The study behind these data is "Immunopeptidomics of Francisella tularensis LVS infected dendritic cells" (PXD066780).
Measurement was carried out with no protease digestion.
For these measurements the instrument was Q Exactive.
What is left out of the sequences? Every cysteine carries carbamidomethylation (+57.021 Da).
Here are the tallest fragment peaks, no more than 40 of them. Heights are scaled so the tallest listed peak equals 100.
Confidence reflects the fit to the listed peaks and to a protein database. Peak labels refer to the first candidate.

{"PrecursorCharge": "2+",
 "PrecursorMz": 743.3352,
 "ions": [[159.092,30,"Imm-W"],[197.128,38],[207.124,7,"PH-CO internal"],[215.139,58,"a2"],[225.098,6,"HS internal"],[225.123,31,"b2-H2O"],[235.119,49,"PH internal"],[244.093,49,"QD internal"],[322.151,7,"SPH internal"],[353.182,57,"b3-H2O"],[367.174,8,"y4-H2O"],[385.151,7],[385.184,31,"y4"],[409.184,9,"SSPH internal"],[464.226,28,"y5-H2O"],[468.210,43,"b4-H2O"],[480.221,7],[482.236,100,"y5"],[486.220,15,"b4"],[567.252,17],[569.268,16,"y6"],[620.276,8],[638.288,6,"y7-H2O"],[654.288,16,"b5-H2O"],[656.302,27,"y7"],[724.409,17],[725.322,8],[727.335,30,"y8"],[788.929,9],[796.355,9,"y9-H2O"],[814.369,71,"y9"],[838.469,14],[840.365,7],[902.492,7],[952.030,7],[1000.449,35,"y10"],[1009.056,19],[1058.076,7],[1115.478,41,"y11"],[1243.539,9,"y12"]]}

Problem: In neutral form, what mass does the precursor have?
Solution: From (m/z − 1.00728) × 2 we get 1484.656 Da.

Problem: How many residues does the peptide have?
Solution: Its length is 14 residues.

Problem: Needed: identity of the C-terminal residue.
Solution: A, alanine.

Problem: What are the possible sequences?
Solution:
#1 EIQDWSASSPHSAA [confident, 99%]

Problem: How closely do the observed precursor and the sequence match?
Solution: Theoretical m/z 743.3339; mass error +1.8 ppm.